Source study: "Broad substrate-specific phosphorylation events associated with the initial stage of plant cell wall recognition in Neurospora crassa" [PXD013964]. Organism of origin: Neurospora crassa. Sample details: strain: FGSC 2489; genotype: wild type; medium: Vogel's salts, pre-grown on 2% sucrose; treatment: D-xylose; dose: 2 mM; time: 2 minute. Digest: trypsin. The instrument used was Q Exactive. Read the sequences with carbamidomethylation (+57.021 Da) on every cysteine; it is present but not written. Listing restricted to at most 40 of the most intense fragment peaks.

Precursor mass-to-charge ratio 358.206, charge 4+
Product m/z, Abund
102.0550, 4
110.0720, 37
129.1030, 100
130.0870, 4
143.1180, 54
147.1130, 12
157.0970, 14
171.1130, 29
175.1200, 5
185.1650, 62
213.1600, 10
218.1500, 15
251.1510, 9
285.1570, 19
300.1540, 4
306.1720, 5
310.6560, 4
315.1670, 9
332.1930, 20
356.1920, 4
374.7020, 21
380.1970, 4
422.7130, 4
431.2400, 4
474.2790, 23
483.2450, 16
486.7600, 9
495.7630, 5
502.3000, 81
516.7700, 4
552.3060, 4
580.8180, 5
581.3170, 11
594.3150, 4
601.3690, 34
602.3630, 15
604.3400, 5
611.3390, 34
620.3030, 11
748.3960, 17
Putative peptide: GVIGLEIHHGNRK (very strong, 99%)
Mods: none
Molecular formula: C62H104N22O17
Theoretical neutral mass: 1428.7950 Da
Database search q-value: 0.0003
Fragment annotation: 102.0550 is Imm-E, 110.0720 is Imm-H, 129.1030 is a2, 130.0870 is y1-NH3, 143.1180 is int(IG-CO), 147.1130 is y1, 157.0970 is b2, 171.1130 is int(IG), 185.1650 is int(VI-CO), 213.1600 is int(VI), 251.1510 is int(IH), 300.1540 is int(GLE), 306.1720 is y5 2+, 374.7020 is y6 2+, 431.2400 is y7 2+, 474.2790 is y4, 486.7600 is y8-H2O 2+, 495.7630 is y8 2+, 552.3060 is y9 2+, 580.8180 is y10 2+, 594.3150 is y5-NH3, 611.3390 is y5, 748.3960 is y6